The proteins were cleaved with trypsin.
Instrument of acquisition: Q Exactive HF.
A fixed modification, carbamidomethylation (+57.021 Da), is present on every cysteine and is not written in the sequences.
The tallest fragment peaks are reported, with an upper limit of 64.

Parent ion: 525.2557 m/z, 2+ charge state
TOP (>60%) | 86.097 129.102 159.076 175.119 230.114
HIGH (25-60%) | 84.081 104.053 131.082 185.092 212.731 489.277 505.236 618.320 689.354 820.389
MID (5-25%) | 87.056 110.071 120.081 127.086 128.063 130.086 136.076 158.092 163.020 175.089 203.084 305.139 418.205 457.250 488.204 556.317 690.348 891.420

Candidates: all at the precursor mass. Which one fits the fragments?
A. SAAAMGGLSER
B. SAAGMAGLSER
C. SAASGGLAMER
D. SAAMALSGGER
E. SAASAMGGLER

Option: D; peptide: SAAMALSGGER. The number of matched b and y ions is 6 for A, 5 for B, 5 for C, 8 for D and 5 for E.

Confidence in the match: near certain, 99%
Fragment annotation:
86.097,imm. L/I
104.053,imm. M
131.082,a_2
158.092,y_1-NH3
159.076,b_2
175.089,int. AM-CO
175.119,y_1
203.084,int. AM
230.114,b_3
418.205,y_4
488.204,y_5-NH3
505.236,y_5
618.320,y_6
689.354,y_7
820.389,y_8